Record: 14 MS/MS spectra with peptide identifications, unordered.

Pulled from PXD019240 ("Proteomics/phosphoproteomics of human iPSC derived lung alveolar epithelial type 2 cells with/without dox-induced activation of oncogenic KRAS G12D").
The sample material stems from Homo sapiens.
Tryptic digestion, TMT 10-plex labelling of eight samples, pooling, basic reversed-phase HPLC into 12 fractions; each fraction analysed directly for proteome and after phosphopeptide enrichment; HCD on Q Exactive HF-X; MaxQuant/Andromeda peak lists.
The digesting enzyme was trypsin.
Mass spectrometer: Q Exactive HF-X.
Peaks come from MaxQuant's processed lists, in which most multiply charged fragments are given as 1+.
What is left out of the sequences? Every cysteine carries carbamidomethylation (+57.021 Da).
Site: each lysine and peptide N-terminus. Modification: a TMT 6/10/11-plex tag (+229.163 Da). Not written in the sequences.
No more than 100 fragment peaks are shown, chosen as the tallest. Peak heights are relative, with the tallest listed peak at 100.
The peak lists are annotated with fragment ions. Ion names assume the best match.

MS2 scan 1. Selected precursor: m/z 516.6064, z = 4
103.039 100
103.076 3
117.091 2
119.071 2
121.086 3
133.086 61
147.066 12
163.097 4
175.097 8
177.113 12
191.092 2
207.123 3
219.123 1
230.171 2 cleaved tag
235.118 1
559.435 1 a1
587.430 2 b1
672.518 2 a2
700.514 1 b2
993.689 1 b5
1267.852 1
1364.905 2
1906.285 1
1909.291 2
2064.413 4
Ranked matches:
1) KLPPVLAIQLKR, 90%
Cleavages seen: 3 of 11

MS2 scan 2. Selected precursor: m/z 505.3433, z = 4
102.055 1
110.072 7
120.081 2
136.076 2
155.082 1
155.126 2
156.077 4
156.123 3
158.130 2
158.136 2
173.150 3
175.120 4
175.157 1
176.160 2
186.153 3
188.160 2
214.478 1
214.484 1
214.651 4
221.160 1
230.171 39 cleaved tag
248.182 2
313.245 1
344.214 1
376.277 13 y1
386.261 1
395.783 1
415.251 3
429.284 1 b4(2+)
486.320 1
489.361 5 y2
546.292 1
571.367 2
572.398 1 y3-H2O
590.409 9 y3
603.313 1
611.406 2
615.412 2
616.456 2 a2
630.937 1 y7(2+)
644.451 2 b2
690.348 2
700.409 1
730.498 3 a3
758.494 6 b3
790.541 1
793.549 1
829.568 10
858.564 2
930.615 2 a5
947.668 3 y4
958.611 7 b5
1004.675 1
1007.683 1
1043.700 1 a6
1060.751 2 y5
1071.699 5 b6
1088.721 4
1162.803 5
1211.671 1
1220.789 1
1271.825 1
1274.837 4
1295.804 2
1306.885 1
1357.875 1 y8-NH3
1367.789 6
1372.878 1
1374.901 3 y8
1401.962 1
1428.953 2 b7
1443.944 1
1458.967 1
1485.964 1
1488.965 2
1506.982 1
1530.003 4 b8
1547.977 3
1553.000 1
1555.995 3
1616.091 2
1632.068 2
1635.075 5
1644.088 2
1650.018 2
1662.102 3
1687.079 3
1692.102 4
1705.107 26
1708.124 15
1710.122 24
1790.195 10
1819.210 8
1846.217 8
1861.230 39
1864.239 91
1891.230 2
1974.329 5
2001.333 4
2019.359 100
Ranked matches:
1) GKNVTLKTIK, 90%
Cleavages seen: 8 of 9

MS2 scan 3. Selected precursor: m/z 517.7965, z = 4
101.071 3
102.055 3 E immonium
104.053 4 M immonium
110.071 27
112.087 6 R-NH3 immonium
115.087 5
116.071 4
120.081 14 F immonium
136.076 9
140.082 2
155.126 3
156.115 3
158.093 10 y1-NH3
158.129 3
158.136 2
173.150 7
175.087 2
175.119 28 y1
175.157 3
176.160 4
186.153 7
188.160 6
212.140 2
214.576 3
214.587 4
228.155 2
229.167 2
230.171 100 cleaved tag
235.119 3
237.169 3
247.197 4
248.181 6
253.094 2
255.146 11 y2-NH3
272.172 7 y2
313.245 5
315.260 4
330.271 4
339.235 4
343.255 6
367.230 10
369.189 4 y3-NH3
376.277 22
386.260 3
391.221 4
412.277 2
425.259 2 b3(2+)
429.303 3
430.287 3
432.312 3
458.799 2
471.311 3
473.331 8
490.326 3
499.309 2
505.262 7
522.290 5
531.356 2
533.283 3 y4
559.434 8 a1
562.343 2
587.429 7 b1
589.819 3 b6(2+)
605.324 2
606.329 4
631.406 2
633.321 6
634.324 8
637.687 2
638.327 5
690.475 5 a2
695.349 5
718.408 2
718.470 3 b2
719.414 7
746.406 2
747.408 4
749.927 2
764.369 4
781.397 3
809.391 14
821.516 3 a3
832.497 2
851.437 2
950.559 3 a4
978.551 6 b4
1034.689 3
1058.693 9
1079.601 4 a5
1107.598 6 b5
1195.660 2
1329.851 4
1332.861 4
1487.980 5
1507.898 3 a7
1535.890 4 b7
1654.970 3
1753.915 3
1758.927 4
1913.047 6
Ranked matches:
1) KMMEEAKFNPR, 99%
Cleavages seen: 9 of 10

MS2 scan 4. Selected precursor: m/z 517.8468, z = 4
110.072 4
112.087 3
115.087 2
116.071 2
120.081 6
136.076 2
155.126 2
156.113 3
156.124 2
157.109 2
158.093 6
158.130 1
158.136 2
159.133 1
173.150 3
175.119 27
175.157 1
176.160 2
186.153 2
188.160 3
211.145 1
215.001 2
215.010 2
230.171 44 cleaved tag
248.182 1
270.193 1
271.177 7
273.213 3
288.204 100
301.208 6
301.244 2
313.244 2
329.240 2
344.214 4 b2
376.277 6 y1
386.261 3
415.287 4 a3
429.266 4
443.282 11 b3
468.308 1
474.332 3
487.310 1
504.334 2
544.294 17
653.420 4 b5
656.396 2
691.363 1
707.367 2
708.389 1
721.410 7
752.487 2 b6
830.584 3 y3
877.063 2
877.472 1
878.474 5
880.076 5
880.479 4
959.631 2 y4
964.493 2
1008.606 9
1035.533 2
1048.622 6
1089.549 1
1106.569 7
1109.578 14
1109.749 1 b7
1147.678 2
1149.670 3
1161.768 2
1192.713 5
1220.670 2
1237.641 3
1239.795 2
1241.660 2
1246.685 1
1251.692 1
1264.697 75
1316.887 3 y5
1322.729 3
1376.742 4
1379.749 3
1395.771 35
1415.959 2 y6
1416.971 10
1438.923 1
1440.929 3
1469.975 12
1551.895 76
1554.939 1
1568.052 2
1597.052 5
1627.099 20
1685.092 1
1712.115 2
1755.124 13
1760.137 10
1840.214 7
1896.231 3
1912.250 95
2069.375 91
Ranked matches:
1) GGVPLVKEKPK, 90%
Cleavages seen: 7 of 10

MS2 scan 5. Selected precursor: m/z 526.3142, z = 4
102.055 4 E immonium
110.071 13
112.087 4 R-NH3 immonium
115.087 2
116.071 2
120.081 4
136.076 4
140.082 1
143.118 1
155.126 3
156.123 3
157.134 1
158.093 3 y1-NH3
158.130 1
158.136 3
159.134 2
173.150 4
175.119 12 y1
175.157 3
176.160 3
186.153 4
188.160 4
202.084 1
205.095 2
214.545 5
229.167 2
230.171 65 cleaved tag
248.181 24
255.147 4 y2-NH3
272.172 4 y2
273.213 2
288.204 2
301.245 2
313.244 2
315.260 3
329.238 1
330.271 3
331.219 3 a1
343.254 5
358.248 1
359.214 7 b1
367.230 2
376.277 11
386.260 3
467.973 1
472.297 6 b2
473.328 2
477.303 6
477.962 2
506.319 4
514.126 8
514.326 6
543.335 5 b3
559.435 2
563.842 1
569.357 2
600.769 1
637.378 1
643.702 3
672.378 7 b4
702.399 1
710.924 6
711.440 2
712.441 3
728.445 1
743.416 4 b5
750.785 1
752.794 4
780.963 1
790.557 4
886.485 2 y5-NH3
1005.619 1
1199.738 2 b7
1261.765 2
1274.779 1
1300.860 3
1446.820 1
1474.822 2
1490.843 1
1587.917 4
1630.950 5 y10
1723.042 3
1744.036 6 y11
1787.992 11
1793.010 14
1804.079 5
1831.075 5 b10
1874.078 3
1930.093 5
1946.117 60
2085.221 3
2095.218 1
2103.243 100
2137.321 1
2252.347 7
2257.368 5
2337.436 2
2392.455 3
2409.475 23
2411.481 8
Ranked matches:
1) EIAEAVKNCKPR, 90%
Cleavages seen: 8 of 11

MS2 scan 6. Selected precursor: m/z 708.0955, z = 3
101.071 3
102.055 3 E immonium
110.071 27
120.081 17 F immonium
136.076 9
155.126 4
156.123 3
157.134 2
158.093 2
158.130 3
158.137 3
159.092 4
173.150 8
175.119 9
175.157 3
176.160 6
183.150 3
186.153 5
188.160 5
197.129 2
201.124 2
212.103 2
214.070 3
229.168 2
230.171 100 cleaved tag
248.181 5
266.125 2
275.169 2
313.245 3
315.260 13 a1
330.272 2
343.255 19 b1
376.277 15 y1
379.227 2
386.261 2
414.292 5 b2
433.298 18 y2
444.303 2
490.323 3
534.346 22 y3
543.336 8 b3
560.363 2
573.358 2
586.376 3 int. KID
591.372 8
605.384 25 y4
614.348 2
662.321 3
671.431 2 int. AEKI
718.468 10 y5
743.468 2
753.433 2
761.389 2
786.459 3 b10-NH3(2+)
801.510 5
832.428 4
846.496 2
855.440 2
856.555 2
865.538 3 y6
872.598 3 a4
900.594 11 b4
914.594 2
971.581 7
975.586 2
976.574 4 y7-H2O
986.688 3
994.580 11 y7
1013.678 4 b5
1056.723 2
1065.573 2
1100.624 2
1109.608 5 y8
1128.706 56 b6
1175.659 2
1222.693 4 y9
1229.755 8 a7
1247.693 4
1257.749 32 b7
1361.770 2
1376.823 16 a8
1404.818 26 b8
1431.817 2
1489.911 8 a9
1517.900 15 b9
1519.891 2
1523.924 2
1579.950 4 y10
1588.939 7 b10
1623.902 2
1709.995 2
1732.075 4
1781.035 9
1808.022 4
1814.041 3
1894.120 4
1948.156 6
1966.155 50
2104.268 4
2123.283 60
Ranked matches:
1) IAEKIDEFLATGK, 99%
Cleavages seen: 12 of 12

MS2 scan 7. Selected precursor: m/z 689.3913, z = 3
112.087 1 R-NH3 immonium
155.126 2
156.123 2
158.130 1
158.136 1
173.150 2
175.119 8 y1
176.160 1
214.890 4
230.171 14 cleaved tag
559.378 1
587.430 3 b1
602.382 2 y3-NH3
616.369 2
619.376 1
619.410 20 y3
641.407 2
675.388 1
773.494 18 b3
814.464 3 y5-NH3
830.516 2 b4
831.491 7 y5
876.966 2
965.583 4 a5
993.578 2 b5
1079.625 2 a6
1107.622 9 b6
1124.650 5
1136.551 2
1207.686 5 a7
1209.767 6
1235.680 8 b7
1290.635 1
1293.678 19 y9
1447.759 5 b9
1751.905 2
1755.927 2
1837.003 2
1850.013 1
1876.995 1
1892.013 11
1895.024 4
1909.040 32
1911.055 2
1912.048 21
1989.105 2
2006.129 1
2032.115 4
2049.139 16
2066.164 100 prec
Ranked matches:
1) KADGYNQPDSKR, 99%
Cleavages seen: 8 of 11

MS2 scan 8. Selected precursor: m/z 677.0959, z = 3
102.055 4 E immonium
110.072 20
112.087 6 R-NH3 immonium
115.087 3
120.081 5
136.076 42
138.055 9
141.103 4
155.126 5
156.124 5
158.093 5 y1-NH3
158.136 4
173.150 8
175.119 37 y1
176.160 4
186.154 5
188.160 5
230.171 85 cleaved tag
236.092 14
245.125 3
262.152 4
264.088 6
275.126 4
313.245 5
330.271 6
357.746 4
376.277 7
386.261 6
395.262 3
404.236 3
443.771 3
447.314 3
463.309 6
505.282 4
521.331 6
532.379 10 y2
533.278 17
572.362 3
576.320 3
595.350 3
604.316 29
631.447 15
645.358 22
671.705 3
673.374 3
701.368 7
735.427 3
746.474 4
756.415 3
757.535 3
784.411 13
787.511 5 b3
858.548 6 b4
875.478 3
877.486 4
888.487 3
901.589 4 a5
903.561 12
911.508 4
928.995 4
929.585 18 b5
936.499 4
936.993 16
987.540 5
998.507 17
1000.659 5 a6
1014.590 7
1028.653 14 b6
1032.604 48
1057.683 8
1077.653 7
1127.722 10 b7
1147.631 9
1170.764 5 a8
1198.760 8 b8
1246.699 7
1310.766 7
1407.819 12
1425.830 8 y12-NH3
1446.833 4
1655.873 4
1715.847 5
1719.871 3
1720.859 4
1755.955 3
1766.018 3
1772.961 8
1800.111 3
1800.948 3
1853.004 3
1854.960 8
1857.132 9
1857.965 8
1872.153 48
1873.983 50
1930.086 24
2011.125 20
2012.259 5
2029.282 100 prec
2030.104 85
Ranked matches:
1) KAEAAVVAVAEKR, 90%
Cleavages seen: 8 of 12

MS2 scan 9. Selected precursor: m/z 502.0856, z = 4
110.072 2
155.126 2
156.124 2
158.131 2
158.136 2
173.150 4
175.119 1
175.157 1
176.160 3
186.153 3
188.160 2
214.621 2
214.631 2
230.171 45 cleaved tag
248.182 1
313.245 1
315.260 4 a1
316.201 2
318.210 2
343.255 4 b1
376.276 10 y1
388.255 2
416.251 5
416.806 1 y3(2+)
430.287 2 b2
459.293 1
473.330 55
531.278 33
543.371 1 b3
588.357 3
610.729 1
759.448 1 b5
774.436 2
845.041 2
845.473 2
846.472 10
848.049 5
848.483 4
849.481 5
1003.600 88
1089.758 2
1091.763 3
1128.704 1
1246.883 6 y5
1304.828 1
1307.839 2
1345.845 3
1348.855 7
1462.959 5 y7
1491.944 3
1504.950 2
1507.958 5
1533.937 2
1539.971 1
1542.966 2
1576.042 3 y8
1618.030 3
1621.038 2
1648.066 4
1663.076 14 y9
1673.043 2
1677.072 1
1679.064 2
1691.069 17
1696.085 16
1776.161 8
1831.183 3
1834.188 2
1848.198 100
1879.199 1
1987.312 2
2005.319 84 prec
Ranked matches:
1) LSLSEGKVKK, 90%
Cleavages seen: 6 of 9

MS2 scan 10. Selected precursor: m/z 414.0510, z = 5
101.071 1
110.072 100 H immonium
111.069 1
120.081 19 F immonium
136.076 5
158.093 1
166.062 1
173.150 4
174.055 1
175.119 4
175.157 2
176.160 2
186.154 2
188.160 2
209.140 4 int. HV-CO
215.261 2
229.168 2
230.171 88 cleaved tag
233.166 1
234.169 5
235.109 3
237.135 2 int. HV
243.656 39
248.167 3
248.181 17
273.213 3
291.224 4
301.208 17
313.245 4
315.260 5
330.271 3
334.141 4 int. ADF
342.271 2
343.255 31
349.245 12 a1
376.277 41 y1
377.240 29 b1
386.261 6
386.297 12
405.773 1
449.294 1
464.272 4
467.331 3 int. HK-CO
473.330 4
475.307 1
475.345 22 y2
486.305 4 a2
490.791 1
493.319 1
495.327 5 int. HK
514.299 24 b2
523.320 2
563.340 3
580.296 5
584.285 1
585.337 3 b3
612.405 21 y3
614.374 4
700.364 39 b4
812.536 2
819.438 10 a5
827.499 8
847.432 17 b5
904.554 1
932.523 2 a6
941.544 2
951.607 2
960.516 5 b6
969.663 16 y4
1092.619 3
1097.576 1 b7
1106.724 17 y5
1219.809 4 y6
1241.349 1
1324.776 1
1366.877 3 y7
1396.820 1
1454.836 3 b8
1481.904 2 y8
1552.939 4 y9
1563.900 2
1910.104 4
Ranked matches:
1) FHADFIHKHVK, 99%
Cleavages seen: 10 of 10

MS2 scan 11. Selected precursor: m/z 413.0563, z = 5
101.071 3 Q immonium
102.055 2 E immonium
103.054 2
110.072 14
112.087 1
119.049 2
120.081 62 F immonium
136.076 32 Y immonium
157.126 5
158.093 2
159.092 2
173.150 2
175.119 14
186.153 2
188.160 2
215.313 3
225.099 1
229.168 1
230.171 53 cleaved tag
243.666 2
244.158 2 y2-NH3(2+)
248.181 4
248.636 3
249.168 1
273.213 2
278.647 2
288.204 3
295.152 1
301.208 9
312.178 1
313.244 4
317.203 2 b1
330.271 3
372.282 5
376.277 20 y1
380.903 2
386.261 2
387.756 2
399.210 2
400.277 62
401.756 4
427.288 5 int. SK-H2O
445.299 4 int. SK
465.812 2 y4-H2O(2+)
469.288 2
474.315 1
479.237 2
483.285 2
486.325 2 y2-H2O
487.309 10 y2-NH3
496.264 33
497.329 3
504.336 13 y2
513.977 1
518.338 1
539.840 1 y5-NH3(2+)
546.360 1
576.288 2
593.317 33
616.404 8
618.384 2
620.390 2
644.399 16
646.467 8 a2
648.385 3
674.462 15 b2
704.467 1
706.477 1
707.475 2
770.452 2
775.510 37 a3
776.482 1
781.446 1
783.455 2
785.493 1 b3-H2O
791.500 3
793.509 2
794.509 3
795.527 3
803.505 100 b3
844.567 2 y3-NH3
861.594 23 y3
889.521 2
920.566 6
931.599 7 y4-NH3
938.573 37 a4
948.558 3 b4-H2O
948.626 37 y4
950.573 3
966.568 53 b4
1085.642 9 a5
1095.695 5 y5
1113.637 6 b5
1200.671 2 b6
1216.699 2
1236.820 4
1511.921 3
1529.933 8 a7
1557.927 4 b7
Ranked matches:
1) SKEYFSKQK, 99%
Cleavages seen: 8 of 8

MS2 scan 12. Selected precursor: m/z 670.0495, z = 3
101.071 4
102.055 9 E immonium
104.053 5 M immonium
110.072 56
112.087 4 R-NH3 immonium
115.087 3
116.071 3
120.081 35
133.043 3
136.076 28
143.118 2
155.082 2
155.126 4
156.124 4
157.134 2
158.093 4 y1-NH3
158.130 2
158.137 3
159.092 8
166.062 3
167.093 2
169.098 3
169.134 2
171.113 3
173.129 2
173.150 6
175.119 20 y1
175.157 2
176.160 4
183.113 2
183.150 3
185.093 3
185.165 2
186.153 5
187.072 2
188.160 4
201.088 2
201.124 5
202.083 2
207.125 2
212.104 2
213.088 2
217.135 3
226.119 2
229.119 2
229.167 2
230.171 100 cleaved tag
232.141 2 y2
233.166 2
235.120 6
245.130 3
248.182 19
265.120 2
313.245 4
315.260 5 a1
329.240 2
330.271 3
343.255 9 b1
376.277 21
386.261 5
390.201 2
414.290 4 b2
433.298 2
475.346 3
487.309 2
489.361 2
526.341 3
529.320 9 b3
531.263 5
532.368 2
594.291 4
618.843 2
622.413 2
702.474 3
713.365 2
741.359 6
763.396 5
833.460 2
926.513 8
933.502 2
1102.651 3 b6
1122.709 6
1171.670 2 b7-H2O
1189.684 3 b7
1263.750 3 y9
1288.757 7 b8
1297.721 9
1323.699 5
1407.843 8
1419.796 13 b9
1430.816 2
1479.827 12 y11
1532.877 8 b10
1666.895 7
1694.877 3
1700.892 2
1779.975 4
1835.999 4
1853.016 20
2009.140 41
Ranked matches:
1) IADSEKSVMLMLGR, 99%
Cleavages seen: 11 of 13

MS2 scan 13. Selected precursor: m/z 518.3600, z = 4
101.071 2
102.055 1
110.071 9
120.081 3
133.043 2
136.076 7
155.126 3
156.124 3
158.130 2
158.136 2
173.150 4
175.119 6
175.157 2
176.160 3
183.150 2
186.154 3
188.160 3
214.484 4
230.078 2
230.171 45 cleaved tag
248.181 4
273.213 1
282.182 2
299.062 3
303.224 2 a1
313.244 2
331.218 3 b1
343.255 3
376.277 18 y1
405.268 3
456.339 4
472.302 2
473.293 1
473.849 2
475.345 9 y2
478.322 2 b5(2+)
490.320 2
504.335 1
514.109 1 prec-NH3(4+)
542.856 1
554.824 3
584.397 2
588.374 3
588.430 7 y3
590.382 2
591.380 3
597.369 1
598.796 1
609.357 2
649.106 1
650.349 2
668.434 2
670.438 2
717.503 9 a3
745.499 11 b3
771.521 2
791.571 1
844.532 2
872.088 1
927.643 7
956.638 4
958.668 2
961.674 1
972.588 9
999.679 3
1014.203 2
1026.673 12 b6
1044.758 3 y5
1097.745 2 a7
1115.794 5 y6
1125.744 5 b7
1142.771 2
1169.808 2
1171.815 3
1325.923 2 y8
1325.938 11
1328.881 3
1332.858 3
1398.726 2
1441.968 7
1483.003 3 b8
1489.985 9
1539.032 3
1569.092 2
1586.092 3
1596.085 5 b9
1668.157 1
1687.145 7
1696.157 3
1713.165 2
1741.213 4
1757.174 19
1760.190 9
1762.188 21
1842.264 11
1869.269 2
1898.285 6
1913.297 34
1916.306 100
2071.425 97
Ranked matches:
1) TGKPIAVKLVK, 90%
Cleavages seen: 8 of 10

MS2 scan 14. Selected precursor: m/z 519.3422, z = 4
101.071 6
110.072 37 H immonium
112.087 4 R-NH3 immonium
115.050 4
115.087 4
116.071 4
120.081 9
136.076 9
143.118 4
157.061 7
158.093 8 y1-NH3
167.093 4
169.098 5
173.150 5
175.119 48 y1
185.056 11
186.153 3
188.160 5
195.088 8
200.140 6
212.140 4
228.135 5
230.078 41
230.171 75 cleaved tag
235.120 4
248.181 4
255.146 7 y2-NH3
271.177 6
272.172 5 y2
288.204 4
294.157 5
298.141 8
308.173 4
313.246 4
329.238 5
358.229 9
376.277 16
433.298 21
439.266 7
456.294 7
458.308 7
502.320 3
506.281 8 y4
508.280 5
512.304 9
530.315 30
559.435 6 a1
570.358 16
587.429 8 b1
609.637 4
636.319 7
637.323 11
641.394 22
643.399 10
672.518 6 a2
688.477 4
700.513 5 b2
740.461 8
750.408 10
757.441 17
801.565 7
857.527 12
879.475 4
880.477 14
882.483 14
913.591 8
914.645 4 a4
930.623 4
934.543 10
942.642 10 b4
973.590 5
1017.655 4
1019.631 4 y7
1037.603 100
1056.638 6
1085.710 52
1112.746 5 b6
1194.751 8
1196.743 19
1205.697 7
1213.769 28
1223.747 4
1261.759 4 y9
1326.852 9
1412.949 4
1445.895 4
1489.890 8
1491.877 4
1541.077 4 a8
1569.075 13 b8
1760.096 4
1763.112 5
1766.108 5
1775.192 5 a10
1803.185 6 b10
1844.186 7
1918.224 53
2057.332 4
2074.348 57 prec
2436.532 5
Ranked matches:
1) KLLELGVKPHPR, 99%
Cleavages seen: 9 of 11